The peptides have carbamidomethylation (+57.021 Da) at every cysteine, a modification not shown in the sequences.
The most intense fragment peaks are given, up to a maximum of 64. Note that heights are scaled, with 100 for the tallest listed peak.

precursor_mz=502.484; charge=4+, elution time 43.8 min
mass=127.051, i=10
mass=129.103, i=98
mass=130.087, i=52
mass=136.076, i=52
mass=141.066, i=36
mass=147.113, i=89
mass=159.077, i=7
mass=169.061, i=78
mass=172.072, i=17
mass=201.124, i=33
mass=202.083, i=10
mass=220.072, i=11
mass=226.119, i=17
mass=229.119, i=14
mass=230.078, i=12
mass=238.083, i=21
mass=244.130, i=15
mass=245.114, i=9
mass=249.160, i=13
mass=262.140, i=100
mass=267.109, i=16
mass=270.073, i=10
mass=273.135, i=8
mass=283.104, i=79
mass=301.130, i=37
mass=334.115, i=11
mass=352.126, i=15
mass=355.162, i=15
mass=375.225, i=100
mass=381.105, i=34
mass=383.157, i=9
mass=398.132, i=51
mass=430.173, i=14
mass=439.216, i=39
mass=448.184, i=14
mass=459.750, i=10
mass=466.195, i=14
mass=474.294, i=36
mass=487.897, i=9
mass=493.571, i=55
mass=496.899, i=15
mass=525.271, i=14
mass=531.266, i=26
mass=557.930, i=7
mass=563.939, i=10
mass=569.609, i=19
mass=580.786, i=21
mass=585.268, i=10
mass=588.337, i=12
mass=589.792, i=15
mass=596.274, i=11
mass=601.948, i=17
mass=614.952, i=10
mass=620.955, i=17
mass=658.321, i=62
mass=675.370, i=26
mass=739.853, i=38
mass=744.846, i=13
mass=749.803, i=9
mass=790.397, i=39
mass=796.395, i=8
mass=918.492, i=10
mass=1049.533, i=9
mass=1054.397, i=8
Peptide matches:
* EGNDLYHEMKDSNVLDK 0.99
PTMs: none
Monoisotopic mass: 2005.9051 Da
Cleavages seen: 14 of 16
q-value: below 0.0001
From protein: ATP synthase subunit beta (atpD, A0AA86AK08)
Position in protein: 188-204
Protein's organism: Sulfurospirillum multivorans
Precursor neutral mass: 2005.907 Da
Order taken from the database: E1-N3
Peak annotations: y1-18 at 129.103 | y1-17 at 130.087 | Y immonium at 136.076 | y1 at 147.113 | a2 at 159.077 | b2-18 at 169.061 | internal-GN at 172.072 | internal-DL-28 at 201.124 | internal-SN at 202.083 | internal-DL at 229.119 | internal-ND at 230.078 | y2-18 at 244.130 | y2-17 at 245.114 | y2 at 262.140 | internal-HE at 267.109 | internal-YH-28 at 273.135 | b3-18 at 283.104 | internal-YH at 301.130 | y3 at 375.225 | b4-18 at 398.132 | internal-YHE at 430.173 | y11^3 at 439.216 | y8^2 at 459.750 | y4 at 474.294 | y12^3 at 493.571 | y9^2 at 525.271 | y13^3 at 531.266 | y14^3 at 569.609 | y10-18^2 at 580.786 | y5 at 588.337 | y10^2 at 589.792 | y11^2 at 658.321 | y6 at 675.370 | y12^2 at 739.853 | y7 at 790.397 | y13^2 at 796.395 | y8 at 918.492 | y9 at 1049.533

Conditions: The study's record names Sulfurospirillum multivorans and Sulfurospirillum cavolei NBRC 109482. Recorded for this sample: material: cells; extract: crude extract, short SDS gel cleanup. The protease used was trypsin. MS2 spectra: HCD, acquired on Orbitrap Fusion.